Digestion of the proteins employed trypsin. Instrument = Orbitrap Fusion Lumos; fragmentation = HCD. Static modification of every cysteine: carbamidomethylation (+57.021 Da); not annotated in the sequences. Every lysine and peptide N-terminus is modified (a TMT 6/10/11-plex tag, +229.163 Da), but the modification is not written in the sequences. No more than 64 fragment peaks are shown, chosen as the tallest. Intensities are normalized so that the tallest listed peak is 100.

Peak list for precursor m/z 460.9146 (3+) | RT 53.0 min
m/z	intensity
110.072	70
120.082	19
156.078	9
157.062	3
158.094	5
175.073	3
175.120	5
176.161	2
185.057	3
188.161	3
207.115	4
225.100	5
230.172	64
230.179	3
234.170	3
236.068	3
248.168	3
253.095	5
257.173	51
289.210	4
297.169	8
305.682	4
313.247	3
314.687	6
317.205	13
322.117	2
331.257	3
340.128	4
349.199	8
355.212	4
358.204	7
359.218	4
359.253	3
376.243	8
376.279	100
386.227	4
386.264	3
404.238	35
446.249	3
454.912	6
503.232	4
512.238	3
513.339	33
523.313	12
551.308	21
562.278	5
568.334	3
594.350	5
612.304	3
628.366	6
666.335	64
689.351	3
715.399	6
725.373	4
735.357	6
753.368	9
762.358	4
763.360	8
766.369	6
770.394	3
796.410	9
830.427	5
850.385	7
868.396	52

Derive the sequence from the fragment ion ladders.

The precursor m/z of 460.9146 at charge 3+ translates to a neutral mass of 1379.722 Da.

For the y series, read from the C-terminus and start from water plus a proton (19.018):
y1 376.279: +357.261 = K(+229.16)
y2 513.339: +137.060 = H
y3 628.366: +115.027 = D
y4 715.399: +87.033 = S
y5 830.427: +115.028 = D
Interval from the last y ion to the full peptide (MH+): 550.30 = an unread stretch

Beginning at a proton (1.007), read the b ions from the N-terminus:
b1 317.205: +316.198 = S with the terminal +229.16
b2 404.238: +87.033 = S
b3 551.308: +147.070 = F
b4 666.335: +115.027 = D
b5 753.368: +87.033 = S
b6 868.396: +115.028 = D
What is left from the last b ion to MH+ less water: 494.32 = a mass that would fit H + K(+229.16)

Match: SSFDSDHK, calculated mass 1379.709 Da.

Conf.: 0.99
Marked peaks: y1 376.279; immonium H 110.072; b4 666.335; tag ion 230.172; b6 868.396; y2++ 257.173; b2 404.238; y2 513.339; b3 551.308; immonium F 120.082; b1 317.205; a3 523.313; b5 753.368; a2 376.243; y4-H2O++ 349.199; y4++ 358.204; b6-H2O 850.385; b5-H2O 735.357; y3 628.366; y3++ 314.687; p-H2O+++ 454.912; y4 715.399; internal DH 253.095; y5 830.427; internal DH-CO 225.100; b2-H2O 386.227; a1 289.210; b7++ 503.232; y3-H2O++ 305.682; internal SDH 340.128; a5 725.373; y1-NH3 359.253; internal SDH-H2O 322.117